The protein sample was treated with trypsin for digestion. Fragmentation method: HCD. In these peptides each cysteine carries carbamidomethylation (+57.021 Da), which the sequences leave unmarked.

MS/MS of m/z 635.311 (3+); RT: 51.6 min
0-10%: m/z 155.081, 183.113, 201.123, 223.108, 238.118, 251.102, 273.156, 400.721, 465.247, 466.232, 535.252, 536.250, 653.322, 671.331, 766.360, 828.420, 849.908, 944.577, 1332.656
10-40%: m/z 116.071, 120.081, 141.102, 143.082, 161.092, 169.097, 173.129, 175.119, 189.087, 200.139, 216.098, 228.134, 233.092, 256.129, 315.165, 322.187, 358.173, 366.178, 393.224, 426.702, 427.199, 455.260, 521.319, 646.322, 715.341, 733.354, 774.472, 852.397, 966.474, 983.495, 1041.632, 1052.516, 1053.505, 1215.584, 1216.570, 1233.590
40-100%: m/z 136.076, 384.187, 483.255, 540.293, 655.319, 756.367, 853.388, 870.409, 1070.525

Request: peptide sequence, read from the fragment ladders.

The precursor at m/z 635.311 with charge 3+ has a neutral mass of 1902.911 Da.

Take water plus a proton (19.018) as the start and read the y series from the C-terminus:
y1 175.119: +156.101 = R
y2 322.187: +147.068 = F
y3 393.224: +71.037 = A
y4 540.293: +147.069 = F
y5 655.319: +115.026 = D
y6 756.367: +101.048 = T
y7 870.409: +114.042 = N
y8 983.495: +113.086 = L/I
y9 1070.525: +87.030 = S
y10 1233.590: +163.065 = Y
y11 1332.656: +99.066 = V
From the last y ion to the intact peptide (MH+): 571.26 = a gap that this step does not resolve

b series | from N-terminus | start H+ (1.007):
b2 189.087: +188.080 = possibly G + M, or S + T (order not shown)
b 671.331: +482.244 = a gap that this step does not resolve

From b 189.087, y 1332.656 and the neutral mass: 383.18 = a gap that this step does not resolve

Combined: [gap 188.080][gap 383.18]VYSLNTDFAFR. These steps give only the mass of each gap. Each L may be isoleucine.

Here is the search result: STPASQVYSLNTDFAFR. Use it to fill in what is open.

188.080 = ST (calculated 188.080)
383.18 = PASQ (calculated 383.180)
Peptide mass: 1902.911 Da (calculated).

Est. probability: 99%
Explained peaks: 120.081 -> immonium F, 136.076 -> immonium Y, 141.102 -> internal PA-CO, 161.092 -> a2, 169.097 -> internal PA, 173.129 -> internal SL-CO, 175.119 -> y1, 183.113 -> internal SL-H2O, 189.087 -> b2, 200.139 -> internal QV-CO, 201.123 -> internal SL, 216.098 -> internal SQ, 223.108 -> internal YS-CO, 228.134 -> internal QV, 233.092 -> internal YS-H2O, 238.118 -> internal PAS-H2O, 251.102 -> internal YS, 256.129 -> internal PAS, 315.165 -> internal SQV, 322.187 -> y2, 384.187 -> internal PASQ, 393.224 -> y3, 426.702 -> y7-H2O++, 427.199 -> y7-NH3++, 483.255 -> internal PASQV, 540.293 -> y4, 646.322 -> internal PASQVY, 653.322 -> b7-H2O, 655.319 -> y5, 671.331 -> b7, 756.367 -> y6, 849.908 -> y15-NH3++, 852.397 -> y7-H2O, 853.388 -> y7-NH3, 870.409 -> y7, 966.474 -> y8-NH3, 983.495 -> y8, 1052.516 -> y9-H2O, 1053.505 -> y9-NH3, 1070.525 -> y9, 1215.584 -> y10-H2O, 1216.570 -> y10-NH3, 1233.590 -> y10, 1332.656 -> y11